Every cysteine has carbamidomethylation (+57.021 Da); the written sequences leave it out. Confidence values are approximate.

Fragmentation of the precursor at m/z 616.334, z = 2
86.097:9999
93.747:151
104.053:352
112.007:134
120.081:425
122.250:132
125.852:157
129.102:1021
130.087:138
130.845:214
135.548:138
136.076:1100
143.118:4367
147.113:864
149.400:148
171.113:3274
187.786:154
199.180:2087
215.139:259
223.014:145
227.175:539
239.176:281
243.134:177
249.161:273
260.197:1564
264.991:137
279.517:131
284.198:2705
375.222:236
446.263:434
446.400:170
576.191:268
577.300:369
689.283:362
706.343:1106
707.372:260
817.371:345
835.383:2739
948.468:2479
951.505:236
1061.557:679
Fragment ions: y1 (147.113); y2 (260.197); y3 (375.222); y4 (446.263); y5 (577.300); y6 (706.343); y7 (835.383); y8 (948.468); y9 (1061.557); b2 (171.113); b3 (284.198); y1-H2O (129.102); y1-NH3 (130.087); y7-H2O (817.371); a2 (143.118); int(IL-CO) (199.180); int(LE-CO) (215.139); int(IL) (227.175); int(LE) (243.134); imm. L/I (86.097); imm. M (104.053)
Assignment: GILLEEMADIK 99%
Modifications: none; Chemical formula: C54H94N12O18S; Calculated monoisotopic mass: 1230.6530 Da; Matched intensity: 88%; Protein's organism: Nitrososphaera viennensis

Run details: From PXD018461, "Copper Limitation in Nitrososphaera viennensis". The sample material stems from Nitrososphaera viennensis EN76. Conditions of this sample: strain: EN76; material: cells; treatment: copper limitation (TETA chelator); time: 13 days; extract: TRIzol protein extract. Digestion enzyme: trypsin. The data come from Q Exactive Plus. Multiply charged fragments may be listed at their singly charged m/z, since the data were charge-deconvoluted.